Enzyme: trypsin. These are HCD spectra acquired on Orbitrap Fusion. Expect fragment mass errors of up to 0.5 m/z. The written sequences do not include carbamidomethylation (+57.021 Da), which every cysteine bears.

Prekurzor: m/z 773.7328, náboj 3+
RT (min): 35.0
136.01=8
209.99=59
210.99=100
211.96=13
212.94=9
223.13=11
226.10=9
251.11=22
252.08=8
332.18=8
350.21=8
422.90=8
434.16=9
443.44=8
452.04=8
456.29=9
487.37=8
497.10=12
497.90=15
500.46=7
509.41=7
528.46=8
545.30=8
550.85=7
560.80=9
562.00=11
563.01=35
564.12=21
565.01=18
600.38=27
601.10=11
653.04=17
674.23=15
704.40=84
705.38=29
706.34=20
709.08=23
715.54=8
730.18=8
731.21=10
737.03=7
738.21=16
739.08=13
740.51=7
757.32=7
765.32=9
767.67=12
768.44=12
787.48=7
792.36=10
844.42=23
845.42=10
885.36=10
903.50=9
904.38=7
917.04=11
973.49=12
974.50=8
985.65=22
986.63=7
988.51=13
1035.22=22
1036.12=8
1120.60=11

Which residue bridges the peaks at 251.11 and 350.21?
The separation is 99.10, consistent with valine (V) at residue mass 99.07.

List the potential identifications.
HLVHEVTSPQAFEGLENAGRK - 0.99

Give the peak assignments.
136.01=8 none
209.99=59 none
210.99=100 none
211.96=13 none
212.94=9 none
223.13=11 a(2)
226.10=9 none
251.11=22 b(2)
252.08=8 none
332.18=8 b(3)-18
350.21=8 b(3)
422.90=8 y(8)^2
434.16=9 none
443.44=8 none
452.04=8 none
456.29=9 none
487.37=8 b(4) or y(9)^2
497.10=12 none
497.90=15 none
500.46=7 none
509.41=7 none
528.46=8 none
545.30=8 y(5)
550.85=7 none
560.80=9 y(10)^2
562.00=11 none
563.01=35 none
564.12=21 none
565.01=18 none
600.38=27 b(11)^2
601.10=11 none
653.04=17 none
674.23=15 y(6)
704.40=84 none
705.38=29 none
706.34=20 none
709.08=23 y(13)^2
715.54=8 b(6)
730.18=8 none
731.21=10 none
737.03=7 none
738.21=16 b(13)^2
739.08=13 none
740.51=7 none
757.32=7 none
765.32=9 none
767.67=12 none
768.44=12 none
787.48=7 y(7)
792.36=10 none
844.42=23 y(8)
845.42=10 y(8)+i
885.36=10 b(8)-18
903.50=9 b(8)
904.38=7 none
917.04=11 y(17)^2
973.49=12 y(9)
974.50=8 y(9)+i
985.65=22 y(18)^2
986.63=7 none
988.51=13 none
1035.22=22 y(19)^2
1036.12=8 none
1120.60=11 y(10)